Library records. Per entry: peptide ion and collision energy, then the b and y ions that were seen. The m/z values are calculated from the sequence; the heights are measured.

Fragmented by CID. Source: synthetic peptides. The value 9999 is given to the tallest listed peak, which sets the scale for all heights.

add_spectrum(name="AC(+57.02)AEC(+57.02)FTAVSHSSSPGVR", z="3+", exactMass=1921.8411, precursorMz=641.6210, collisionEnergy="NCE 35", peak_list=[
    (913.449, 100, "y9+"),
    (846.394, 9999, "y16++"),
    (810.875, 1999, "y15++"),
    (746.354, 1800, "y14++"),
    (689.358, 200, "y7+"),
    (666.339, 700, "y13++"),
    (617.753, 1200, "b11++"),
    (592.185, 500, "b5+"),
    (542.281, 200, "y11++"),
    (506.762, 200, "y10++"),
    (457.228, 200, "y9++"),
    (432.155, 200, "b4+"),
    (428.262, 100, "y4+"),
    (303.112, 300, "b3+"),
    (232.075, 600, "b2+"),
    (214.634, 300, "y4++")
])

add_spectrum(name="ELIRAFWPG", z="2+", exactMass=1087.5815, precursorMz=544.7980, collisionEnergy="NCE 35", peak_list=[
    (916.504, 9999, "b7+"),
    (846.462, 600, "y7+"),
    (733.378, 500, "y6+"),
    (730.425, 3200, "b6+"),
    (583.356, 300, "b5+"),
    (577.277, 200, "y5+"),
    (512.319, 500, "b4+"),
    (507.282, 1600, "b8++"),
    (506.240, 300, "y4+"),
    (480.277, 200, "y8++"),
    (458.756, 600, "b7++"),
    (359.171, 3601, "y3+"),
    (356.218, 100, "b3+"),
    (243.134, 300, "b2+"),
    (173.092, 4299, "y2+")
])

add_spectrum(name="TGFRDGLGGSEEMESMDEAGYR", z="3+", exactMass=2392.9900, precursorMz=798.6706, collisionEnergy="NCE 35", peak_list=[
    (1466.622, 200, "b14+"),
    (1446.551, 200, "y12+"),
    (1337.579, 700, "b13+"),
    (1317.509, 800, "y11+"),
    (1206.539, 1400, "b12+"),
    (1188.466, 2300, "y10+"),
    (1146.978, 200, "y21++"),
    (1118.468, 100, "y20++"),
    (1110.446, 2400, "b21++"),
    (1077.496, 1200, "b11+"),
    (1057.426, 5097, "y9+"),
    (1044.933, 400, "y19++"),
    (1028.915, 1500, "b20++"),
    (1000.404, 5297, "b19++"),
    (966.883, 500, "y18++"),
    (964.885, 2199, "b18++"),
    (948.453, 1400, "b10+"),
    (928.383, 8900, "y8+"),
    (909.369, 1800, "y17++"),
    (900.364, 3501, "b17++"),
    (880.859, 500, "y16++"),
    (861.421, 800, "b9+"),
    (842.851, 2500, "b16++"),
    (841.351, 4399, "y7+"),
    (824.317, 1300, "y15++"),
    (804.400, 1100, "b8+"),
    (777.330, 7900, "b15++"),
    (767.295, 3100, "y13++"),
    (747.378, 1999, "b7+"),
    (733.814, 9999, "b14++"),
    (723.779, 1300, "y12++"),
    (710.310, 8300, "y6+"),
    (669.293, 4699, "b13++"),
    (659.258, 800, "y11++"),
    (634.294, 600, "b6+"),
    (603.773, 2300, "b12++"),
    (595.283, 2500, "y5+"),
    (594.737, 2099, "y10++"),
    (577.273, 1000, "b5+"),
    (539.252, 1000, "b11++"),
    (529.216, 300, "y9++"),
    (474.730, 200, "b10++"),
    (466.241, 2500, "y4+"),
    (464.695, 200, "y8++"),
    (462.246, 400, "b4+"),
    (421.179, 200, "y7++"),
    (395.204, 2400, "y3+"),
    (338.182, 500, "y2+"),
    (298.145, 200, "y5++")
])

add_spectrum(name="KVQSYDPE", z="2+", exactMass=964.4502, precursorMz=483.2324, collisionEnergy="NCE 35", peak_list=[
    (818.404, 500, "b7+"),
    (738.294, 400, "y6+"),
    (721.352, 9999, "b6+"),
    (610.235, 3100, "y5+"),
    (606.325, 4199, "b5+"),
    (523.203, 400, "y4+"),
    (443.261, 600, "b4+"),
    (409.706, 1700, "b7++"),
    (361.179, 800, "b6++"),
    (360.140, 4199, "y3+"),
    (356.229, 3100, "b3+"),
    (245.113, 8900, "y2+"),
    (228.171, 300, "b2+"),
    (148.060, 200, "y1+")
])

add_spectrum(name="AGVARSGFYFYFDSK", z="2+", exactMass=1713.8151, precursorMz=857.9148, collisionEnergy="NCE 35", peak_list=[
    (1586.764, 600, "y13+"),
    (1568.717, 1200, "b14+"),
    (1487.695, 100, "y12+"),
    (1481.685, 9999, "b13+"),
    (1416.658, 100, "y11+"),
    (1366.658, 2800, "b12+"),
    (1260.557, 800, "y10+"),
    (1219.589, 4599, "b11+"),
    (1173.525, 500, "y9+"),
    (1116.504, 400, "y8+"),
    (1056.526, 5297, "b10+"),
    (969.435, 1100, "y7+"),
    (909.458, 2900, "b9+"),
    (822.396, 600, "y14++"),
    (806.372, 1800, "y6+"),
    (793.886, 300, "y13++"),
    (784.862, 300, "b14++"),
    (746.394, 1500, "b8+"),
    (744.351, 700, "y12++"),
    (741.346, 200, "b13++"),
    (708.833, 200, "y11++"),
    (683.833, 100, "b12++"),
    (659.304, 2500, "y5+"),
    (610.298, 200, "b11++"),
    (599.326, 300, "b7+"),
    (542.305, 200, "b6+"),
    (528.767, 200, "b10++"),
    (496.240, 1600, "y4+"),
    (455.272, 700, "b5+"),
    (349.172, 1100, "y3+")
])

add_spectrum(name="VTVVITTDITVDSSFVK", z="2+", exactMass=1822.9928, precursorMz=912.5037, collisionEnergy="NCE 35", peak_list=[
    (1677.895, 847, "b16+"),
    (1524.816, 1017, "y14+"),
    (1431.758, 339, "b14+"),
    (1425.747, 4238, "y13+"),
    (1344.726, 1017, "b13+"),
    (1312.663, 8983, "y12+"),
    (1257.694, 1356, "b12+"),
    (1211.615, 5932, "y11+"),
    (1142.667, 1186, "b11+"),
    (1110.568, 6269, "y10+"),
    (1043.598, 1186, "b10+"),
    (995.541, 4067, "y9+"),
    (942.551, 2541, "b9+"),
    (882.457, 9999, "y8+"),
    (862.969, 1864, "y16++"),
    (829.467, 2881, "b8+"),
    (812.446, 2203, "y15++"),
    (781.409, 6611, "y7+"),
    (762.911, 1017, "y14++"),
    (714.440, 1864, "b7+"),
    (713.377, 6103, "y13++"),
    (682.341, 6611, "y6+"),
    (656.835, 4238, "y12++"),
    (613.392, 1526, "b6+"),
    (606.311, 678, "y11++"),
    (567.314, 2712, "y5+"),
    (555.787, 2541, "y10++"),
    (512.344, 2712, "b5+"),
    (498.274, 339, "y9++"),
    (480.282, 2541, "y4+"),
    (441.732, 1186, "y8++"),
    (399.260, 2203, "b4+"),
    (393.250, 1356, "y3+"),
    (300.192, 1017, "b3+")
])

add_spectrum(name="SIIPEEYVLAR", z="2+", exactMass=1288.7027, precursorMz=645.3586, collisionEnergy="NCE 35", peak_list=[
    (1089.594, 1000, "y9+"),
    (1044.561, 200, "b9+"),
    (976.510, 9999, "y8+"),
    (931.477, 200, "b8+"),
    (879.457, 100, "y7+"),
    (621.372, 200, "y5+"),
    (545.301, 3100, "y9++"),
    (488.759, 6498, "y8++"),
    (359.240, 200, "y3+"),
    (314.207, 1800, "b3+"),
    (246.156, 100, "y2+"),
    (201.123, 700, "b2+")
])

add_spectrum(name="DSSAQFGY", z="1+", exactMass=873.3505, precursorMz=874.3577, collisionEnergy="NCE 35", peak_list=[
    (759.331, 300, "y7+"),
    (693.284, 6401, "b7+"),
    (672.299, 900, "y6+"),
    (636.262, 9999, "b6+"),
    (585.267, 700, "y5+"),
    (514.230, 2099, "y4+"),
    (489.194, 3401, "b5+"),
    (386.171, 500, "y3+"),
    (361.135, 600, "b4+")
])

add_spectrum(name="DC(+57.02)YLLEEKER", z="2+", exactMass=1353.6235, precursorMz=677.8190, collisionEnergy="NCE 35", peak_list=[
    (1180.519, 1000, "b9+"),
    (1079.573, 3401, "y8+"),
    (923.382, 600, "b7+"),
    (916.510, 5800, "y7+"),
    (803.426, 9599, "y6+"),
    (794.339, 800, "b6+"),
    (690.342, 5898, "y5+"),
    (665.296, 1000, "b5+"),
    (620.306, 9999, "y9++"),
    (561.299, 3501, "y4+"),
    (552.212, 2199, "b4+"),
    (540.290, 2800, "y8++"),
    (458.759, 500, "y7++"),
    (439.128, 4199, "b3+"),
    (432.257, 2400, "y3+"),
    (402.217, 200, "y6++"),
    (304.162, 800, "y2+"),
    (276.065, 1899, "b2+")
])

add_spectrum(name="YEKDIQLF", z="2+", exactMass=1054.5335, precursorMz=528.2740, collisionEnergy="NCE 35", peak_list=[
    (892.477, 300, "y7+"),
    (890.462, 8398, "b7+"),
    (777.378, 7001, "b6+"),
    (763.435, 4499, "y6+"),
    (649.319, 1899, "b5+"),
    (635.340, 300, "y5+"),
    (536.235, 400, "b4+"),
    (520.313, 200, "y4+"),
    (446.742, 300, "y7++"),
    (445.735, 9999, "b7++"),
    (421.208, 500, "b3+"),
    (407.229, 700, "y3+"),
    (389.193, 1600, "b6++"),
    (293.113, 2400, "b2+"),
    (279.170, 3798, "y2+"),
    (166.086, 3100, "y1+")
])

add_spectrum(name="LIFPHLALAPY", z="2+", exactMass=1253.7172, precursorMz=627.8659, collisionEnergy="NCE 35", peak_list=[
    (1028.556, 2099, "y9+"),
    (976.598, 9999, "b9+"),
    (905.561, 2500, "b8+"),
    (881.488, 1600, "y8+"),
    (792.477, 400, "b7+"),
    (721.440, 300, "b6+"),
    (537.329, 1100, "b10++"),
    (534.292, 200, "y5+"),
    (514.782, 1700, "y9++"),
    (488.803, 100, "b9++"),
    (463.255, 200, "y4+"),
    (374.244, 300, "b3+"),
    (350.171, 1400, "y3+"),
    (279.134, 6000, "y2+"),
    (227.175, 500, "b2+")
])

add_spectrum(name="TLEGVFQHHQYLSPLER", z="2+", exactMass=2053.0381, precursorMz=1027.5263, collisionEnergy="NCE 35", peak_list=[
    (1879.934, 1700, "b16+"),
    (1750.891, 400, "b15+"),
    (1554.781, 2600, "y12+"),
    (1540.754, 1500, "b13+"),
    (1453.722, 3899, "b12+"),
    (1407.713, 2199, "y11+"),
    (1340.638, 2099, "b11+"),
    (1279.654, 6401, "y10+"),
    (1177.575, 3601, "b10+"),
    (1142.595, 9999, "y9+"),
    (1049.516, 2099, "b9+"),
    (1005.536, 8798, "y8+"),
    (920.460, 3701, "y15++"),
    (912.457, 3100, "b8+"),
    (877.478, 5898, "y7+"),
    (875.949, 200, "b15++"),
    (855.939, 9999, "y14++"),
    (827.428, 800, "y13++"),
    (777.894, 3601, "y12++"),
    (775.398, 600, "b7+"),
    (727.365, 100, "b12++"),
    (714.414, 2300, "y6+"),
    (704.360, 300, "y11++"),
    (670.823, 100, "b11++"),
    (647.340, 300, "b6+"),
    (640.331, 500, "y10++"),
    (601.330, 4799, "y5+"),
    (589.291, 100, "b10++"),
    (571.801, 200, "y9++"),
    (514.298, 3401, "y4+"),
    (503.272, 200, "y8++"),
    (500.271, 400, "b5+"),
    (417.246, 100, "y3+"),
    (401.203, 200, "b4+"),
    (304.162, 200, "y2+")
])

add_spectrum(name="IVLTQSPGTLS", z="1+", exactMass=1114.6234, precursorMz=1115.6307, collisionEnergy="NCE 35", peak_list=[
    (1010.588, 9999, "b10+"),
    (903.478, 2099, "y9+"),
    (897.504, 2900, "b9+"),
    (796.456, 400, "b8+"),
    (790.394, 1200, "y8+"),
    (739.435, 100, "b7+"),
    (689.346, 500, "y7+"),
    (642.382, 1700, "b6+"),
    (561.288, 2600, "y6+"),
    (555.350, 400, "b5+"),
    (474.256, 4399, "y5+"),
    (427.292, 100, "b4+")
])